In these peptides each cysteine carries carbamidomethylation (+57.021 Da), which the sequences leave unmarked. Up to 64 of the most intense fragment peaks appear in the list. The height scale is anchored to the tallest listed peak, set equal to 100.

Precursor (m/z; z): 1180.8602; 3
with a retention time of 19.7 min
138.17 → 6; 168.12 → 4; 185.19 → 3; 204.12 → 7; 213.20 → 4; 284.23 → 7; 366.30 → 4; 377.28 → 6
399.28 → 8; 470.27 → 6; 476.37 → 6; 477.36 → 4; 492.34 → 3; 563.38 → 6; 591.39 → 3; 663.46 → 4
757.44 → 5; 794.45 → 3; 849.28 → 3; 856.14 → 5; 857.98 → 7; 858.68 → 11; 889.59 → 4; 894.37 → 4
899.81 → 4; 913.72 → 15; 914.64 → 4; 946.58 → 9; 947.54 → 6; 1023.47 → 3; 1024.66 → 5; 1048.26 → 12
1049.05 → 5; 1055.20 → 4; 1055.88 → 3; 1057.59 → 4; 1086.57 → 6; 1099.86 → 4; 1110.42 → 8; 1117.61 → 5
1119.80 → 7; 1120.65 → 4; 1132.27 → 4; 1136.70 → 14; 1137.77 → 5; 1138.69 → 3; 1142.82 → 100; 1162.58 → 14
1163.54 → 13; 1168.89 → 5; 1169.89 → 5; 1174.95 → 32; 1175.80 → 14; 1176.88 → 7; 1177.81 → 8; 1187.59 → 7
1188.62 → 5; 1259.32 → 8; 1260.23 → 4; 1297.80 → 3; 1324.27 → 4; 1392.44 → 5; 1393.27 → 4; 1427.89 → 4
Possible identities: {"DPADASEAHESSSRGEAGAPGEEDIQGPTKADTEK at M+1": "probable"}
Elemental formula: C142H223N43O63; Calculated monoisotopic mass: 3538.5568 Da; Share of listed intensity explained: 34%; Bonds covered: 15 of 34; Species: Homo sapiens; Order taken from the database: D1-P2, S6-E7, S12-A19, P20-Q26, P28-K30, T33-K35
Peak annotations: a2 185.19, b2 213.20, b3 284.23, y3 377.28, b4 399.28, b5 470.27, y4 492.34, y5 563.38, b8 757.44, y16++ 857.98, y8 889.59, b9 894.37, b19++ or y18-NH3++ 913.72, y9 946.58, y9 isotope 947.54, b10 1023.47, y31+++ 1048.26, y10-NH3 1057.59, b11 1110.42, precursor-H2O+++ 1174.95, y25++ 1259.32, b26++ 1297.80, y27++ 1392.44, y28++ 1427.89

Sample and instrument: The sample comes from Homo sapiens. Experimental condition: material: cerebrospinal fluid. The enzyme used for digestion was trypsin. Acquisition details: instrument Orbitrap Fusion Lumos, fragmentation HCD. Low-resolution MS/MS; allow 0.5 m/z on fragment masses.